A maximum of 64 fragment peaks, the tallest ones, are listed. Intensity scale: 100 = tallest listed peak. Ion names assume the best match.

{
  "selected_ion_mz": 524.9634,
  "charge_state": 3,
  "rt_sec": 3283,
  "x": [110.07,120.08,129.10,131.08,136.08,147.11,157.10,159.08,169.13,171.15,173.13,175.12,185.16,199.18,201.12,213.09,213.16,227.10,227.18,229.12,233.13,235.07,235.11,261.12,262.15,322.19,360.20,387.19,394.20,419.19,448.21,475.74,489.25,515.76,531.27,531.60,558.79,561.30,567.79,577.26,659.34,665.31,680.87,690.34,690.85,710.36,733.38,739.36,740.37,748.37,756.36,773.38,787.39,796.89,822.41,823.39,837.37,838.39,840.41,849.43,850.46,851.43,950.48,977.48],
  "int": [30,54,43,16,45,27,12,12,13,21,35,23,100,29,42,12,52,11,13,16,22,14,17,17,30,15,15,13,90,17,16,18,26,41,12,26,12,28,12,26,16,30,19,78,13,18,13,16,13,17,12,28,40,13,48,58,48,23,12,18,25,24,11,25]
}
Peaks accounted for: y1-H2O 129.10; y1 147.11; a2 185.16; b2 213.16; y11-NH3^2+ 558.79; y13^2+ 680.87
Top hit: IVINQGLGM[Oxidation]AVADKK
Posterior probability: 60%
Next best: none

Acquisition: The digestion used trypsin. The measurements used Orbitrap Exploris 480 as the mass spectrometer and HCD for fragmentation.